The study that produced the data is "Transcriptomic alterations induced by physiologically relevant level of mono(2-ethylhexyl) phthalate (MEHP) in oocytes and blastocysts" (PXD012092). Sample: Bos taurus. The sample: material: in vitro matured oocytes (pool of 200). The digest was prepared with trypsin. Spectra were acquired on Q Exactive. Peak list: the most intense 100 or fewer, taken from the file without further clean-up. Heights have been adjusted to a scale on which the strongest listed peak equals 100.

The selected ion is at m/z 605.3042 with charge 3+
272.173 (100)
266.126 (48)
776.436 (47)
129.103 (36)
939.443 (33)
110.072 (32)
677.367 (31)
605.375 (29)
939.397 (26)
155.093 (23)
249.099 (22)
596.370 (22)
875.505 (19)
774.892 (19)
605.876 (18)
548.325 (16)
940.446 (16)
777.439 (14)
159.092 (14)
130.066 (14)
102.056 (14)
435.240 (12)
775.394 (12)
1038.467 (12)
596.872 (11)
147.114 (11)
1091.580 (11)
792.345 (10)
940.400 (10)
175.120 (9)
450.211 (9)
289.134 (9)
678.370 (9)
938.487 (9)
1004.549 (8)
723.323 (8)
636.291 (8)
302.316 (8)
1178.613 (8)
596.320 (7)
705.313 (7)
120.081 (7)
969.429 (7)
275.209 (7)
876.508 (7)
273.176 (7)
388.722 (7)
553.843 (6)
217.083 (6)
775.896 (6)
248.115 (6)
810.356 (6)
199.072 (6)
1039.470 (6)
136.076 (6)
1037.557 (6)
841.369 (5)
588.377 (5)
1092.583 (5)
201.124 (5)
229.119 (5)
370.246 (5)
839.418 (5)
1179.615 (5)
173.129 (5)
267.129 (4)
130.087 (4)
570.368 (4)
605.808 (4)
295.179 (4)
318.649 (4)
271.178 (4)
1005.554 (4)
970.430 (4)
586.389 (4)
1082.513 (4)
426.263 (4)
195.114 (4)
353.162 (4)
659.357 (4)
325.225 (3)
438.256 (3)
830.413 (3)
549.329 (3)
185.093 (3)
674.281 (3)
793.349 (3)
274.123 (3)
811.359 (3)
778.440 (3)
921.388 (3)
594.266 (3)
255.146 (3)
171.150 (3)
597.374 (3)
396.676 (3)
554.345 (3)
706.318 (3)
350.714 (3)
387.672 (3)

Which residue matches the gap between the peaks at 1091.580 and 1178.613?
Here the gap is 87.033, a match for serine (S) with its residue mass of 87.032.

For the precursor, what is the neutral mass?
Result 1812.891 Da; calc: (m/z − 1.00728) × 3.

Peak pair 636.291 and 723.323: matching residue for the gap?
Spacing 87.032 -> serine (S), residue mass 87.032.

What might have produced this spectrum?
HQPSWSSEVVELC(cam)KK (99%)

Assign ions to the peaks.
266.126 → b2
776.436 → y6
129.103 → y1-H2O
110.072 → immonium H
677.367 → y5
939.397 → b8
249.099 → b2-NH3
875.505 → y7
774.892 → y13^2
548.325 → y4
777.439 → y6 13C
159.092 → immonium W
102.056 → immonium E
435.240 → y3
775.394 → y13^2 13C
1038.467 → b9
147.114 → y1
1091.580 → y9
792.345 → b7-H2O
940.400 → b8 13C
450.211 → b4
289.134 → int C(cam)K
678.370 → y5 13C
1004.549 → y8
723.323 → b6
636.291 → b5
1178.613 → y10
705.313 → b6-H2O
275.209 → y2
876.508 → y7 13C
388.722 → y6^2
217.083 → int SE
775.896 → y13^2 13C2
248.115 → b2-H2O
810.356 → b7
199.072 → int SE-H2O
1039.470 → b9 13C
1092.583 → y9 13C
201.124 → int EV-CO
229.119 → int EV
1179.615 → y10 13C
267.129 → b2 13C
130.087 → y1-NH3
318.649 → b5^2
1005.554 → y8 13C
353.162 → b6-H2O^2
659.357 → y5-H2O
438.256 → y7^2
830.413 → y14-NH3^2
549.329 → y4 13C
185.093 → int PS
674.281 → int PSWSSE
793.349 → b7-H2O 13C
274.123 → int LC(cam)
811.359 → b7 13C
778.440 → y6 13C2
921.388 → b8-H2O
396.676 → b7-H2O^2
706.318 → b6-H2O 13C